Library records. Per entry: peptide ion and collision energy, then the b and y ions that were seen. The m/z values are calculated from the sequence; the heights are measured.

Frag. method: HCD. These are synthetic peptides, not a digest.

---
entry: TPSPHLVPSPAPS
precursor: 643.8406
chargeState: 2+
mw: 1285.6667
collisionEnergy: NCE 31
mass: [199.108, 203.103, 274.140, 371.193, 458.748, 507.274, 520.251, 542.793, 555.277, 633.336, 732.404, 916.489, 1013.541, 1084.579]
I: [1, 100, 2, 5, 2, 1, 3, 1, 4, 8, 31, 9, 1, 35]
ion: ["b2", "y2", "y3", "y4", "b9²⁺", "b10²⁺", "b5", "b11²⁺", "y6", "b6", "b7", "b9", "b10", "b11"]

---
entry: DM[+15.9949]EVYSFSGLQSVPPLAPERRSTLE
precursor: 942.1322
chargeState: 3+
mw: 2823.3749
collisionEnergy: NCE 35
mass: [148.060, 263.070, 381.217, 392.112, 491.181, 494.265, 529.783, 605.325, 634.852, 654.244, 683.378, 732.912, 761.426, 776.428, 840.457, 896.999, 925.510, 969.026, 1042.560, 1058.559, 1086.076, 1167.608, 1217.142, 1281.664, 1365.749]
I: [5, 84, 2, 100, 27, 5, 5, 7, 7, 2, 74, 7, 11, 13, 13, 8, 24, 34, 27, 2, 66, 91, 21, 18, 6]
ion: ["y1", "b2", "y6²⁺", "b3", "b4", "y8²⁺", "y9²⁺", "y5", "y11²⁺", "b5", "y12²⁺", "y13²⁺", "y6", "y14²⁺", "y15²⁺", "y16²⁺", "y17²⁺", "y18²⁺", "y19²⁺", "y9", "y20²⁺", "y21²⁺", "y22²⁺", "y23²⁺", "y12"]

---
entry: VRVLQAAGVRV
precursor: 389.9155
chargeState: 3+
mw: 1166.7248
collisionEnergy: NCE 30
mass: [118.086, 256.177, 274.187, 298.698, 355.245, 373.256, 430.277, 468.329, 501.314, 572.352, 596.388, 667.425, 700.410]
I: [13, 14, 8, 11, 17, 5, 100, 54, 58, 49, 42, 30, 5]
ion: ["y1", "b2", "y2", "b5²⁺", "b3", "y3", "y4", "b4", "y5", "y6", "b5", "b6", "y7"]

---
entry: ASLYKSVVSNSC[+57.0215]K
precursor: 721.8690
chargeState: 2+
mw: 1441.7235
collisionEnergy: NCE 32
mass: [147.113, 159.076, 272.160, 307.143, 394.175, 435.224, 504.761, 508.218, 563.319, 586.292, 595.250, 642.834, 650.351, 686.350, 694.319, 749.419, 793.387, 848.488, 880.419, 1008.514, 1049.563, 1171.578]
I: [11, 4, 18, 18, 12, 9, 18, 11, 3, 19, 38, 10, 11, 10, 33, 7, 22, 8, 100, 54, 2, 22]
ion: ["y1", "b2", "b3", "y2", "y3", "b4", "y9²⁺", "y4", "b5", "y10²⁺", "y5", "y11²⁺", "b6", "y12²⁺", "y6", "b7", "y7", "b8", "y8", "y9", "b10", "y10"]

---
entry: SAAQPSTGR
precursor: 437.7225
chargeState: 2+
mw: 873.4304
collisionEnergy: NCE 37
mass: [159.076, 175.119, 230.114, 232.140, 259.140, 333.188, 420.220, 517.273, 645.331, 716.369]
I: [34, 62, 13, 6, 5, 6, 11, 100, 6, 13]
ion: ["b2", "y1", "b3", "y2", "y5²⁺", "y3", "y4", "y5", "y6", "y7"]